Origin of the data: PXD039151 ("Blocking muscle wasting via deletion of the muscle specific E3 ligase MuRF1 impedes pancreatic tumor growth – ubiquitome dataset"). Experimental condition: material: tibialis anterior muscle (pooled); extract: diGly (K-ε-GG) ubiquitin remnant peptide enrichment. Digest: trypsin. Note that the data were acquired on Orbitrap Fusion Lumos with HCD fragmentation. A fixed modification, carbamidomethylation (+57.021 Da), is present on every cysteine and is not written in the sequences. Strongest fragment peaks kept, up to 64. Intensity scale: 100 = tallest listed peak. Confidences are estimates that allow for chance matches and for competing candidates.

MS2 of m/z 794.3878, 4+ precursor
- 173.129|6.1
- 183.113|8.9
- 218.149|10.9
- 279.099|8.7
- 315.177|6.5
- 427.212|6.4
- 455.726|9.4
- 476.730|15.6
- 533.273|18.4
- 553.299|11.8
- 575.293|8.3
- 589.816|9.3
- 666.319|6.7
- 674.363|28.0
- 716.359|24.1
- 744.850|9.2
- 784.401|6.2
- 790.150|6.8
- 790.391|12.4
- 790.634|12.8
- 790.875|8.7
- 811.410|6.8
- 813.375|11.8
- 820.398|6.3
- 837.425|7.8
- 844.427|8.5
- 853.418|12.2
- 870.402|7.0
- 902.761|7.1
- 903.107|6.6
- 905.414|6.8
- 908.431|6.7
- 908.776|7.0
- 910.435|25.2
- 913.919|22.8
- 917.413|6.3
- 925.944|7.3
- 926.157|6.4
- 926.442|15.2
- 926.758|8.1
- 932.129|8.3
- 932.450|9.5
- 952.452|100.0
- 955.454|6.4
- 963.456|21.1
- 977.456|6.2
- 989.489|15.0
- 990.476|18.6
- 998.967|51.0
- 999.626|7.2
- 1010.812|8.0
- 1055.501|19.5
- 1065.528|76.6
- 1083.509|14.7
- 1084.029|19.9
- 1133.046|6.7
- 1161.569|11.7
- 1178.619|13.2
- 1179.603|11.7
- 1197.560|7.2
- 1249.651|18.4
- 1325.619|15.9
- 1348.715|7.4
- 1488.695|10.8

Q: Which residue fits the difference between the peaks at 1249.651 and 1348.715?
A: The step is 99.064; valine (V) has residue mass 99.068 and matches it.

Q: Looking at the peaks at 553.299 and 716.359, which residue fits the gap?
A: Between the peaks lies a gap of 163.060, matching tyrosine (Y), for which the residue mass is 163.063.

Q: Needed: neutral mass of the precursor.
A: Applying (m/z − 1.00728) × 4 yields 3173.522 Da.

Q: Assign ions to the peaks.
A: y(2) at 218.149 | int YD at 279.099 | b(3) at 315.177 | y(7)++ at 427.212 | y(8)++ at 455.726 | b(8)++ at 476.730 | b(9)++ at 533.273 | y(5) at 553.299 | b(5) at 575.293 | b(10)++ at 589.816 | y(19)+++ at 666.319 | b(6) at 674.363 | y(6) at 716.359 | y(14)++ at 744.850 | prec-NH3++++ at 790.150 | y(15)++ at 813.375 | b(23)+++ at 820.398 | b(7) at 837.425 | y(7) at 853.418 | y(16)++ at 870.402 | y(17)-NH3++ at 905.414 | b(25)+++ at 908.431 | y(8) at 910.435 | y(17)++ at 913.919 | b(26)+++ at 932.129 | b(8) at 952.452 | y(18)++ at 963.456 | b(18)++ at 989.489 | y(19)-NH3++ at 990.476 | y(19)++ at 998.967 | y(20)++ at 1055.501 | b(9) at 1065.528 | b(20)++ at 1083.509 | b(21)++ at 1133.046 | b(22)++ at 1161.569 | b(10) at 1178.619 | y(11) at 1197.560 | b(11) at 1249.651 | y(13) at 1325.619 | b(12) at 1348.715 | y(14) at 1488.695

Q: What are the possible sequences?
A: SARPYVYDLIAVSNHYGAMGVGHYTAYAK - 0.90

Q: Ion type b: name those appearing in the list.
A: b3, b5, b6, b7, b8, b9, b10, b11, b12, b18, b20, b21, b22, b23, b25 and b26.